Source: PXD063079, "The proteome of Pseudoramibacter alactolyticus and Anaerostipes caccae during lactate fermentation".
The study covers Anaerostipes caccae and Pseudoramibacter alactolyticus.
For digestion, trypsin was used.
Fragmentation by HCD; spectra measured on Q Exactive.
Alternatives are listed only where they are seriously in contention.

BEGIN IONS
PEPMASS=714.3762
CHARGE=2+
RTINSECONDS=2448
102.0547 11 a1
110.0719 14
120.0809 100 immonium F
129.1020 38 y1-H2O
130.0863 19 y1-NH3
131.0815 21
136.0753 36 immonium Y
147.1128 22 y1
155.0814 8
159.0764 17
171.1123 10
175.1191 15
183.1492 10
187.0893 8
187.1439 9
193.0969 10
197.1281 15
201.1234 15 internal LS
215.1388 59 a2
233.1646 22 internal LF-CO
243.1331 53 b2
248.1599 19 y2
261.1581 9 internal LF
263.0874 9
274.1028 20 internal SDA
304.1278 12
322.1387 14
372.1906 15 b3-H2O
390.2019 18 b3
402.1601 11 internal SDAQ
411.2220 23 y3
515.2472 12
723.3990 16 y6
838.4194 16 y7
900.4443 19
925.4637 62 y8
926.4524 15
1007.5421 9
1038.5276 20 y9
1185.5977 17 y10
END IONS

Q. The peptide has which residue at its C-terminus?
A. K = lysine.

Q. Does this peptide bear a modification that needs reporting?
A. No reportable modification.

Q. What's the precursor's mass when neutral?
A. From (m/z − 1.00728) × 2 we get 1426.738 Da.

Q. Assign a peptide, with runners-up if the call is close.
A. ELFLSDAQIYTK [0.99]

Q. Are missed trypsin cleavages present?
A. The peptide contains none.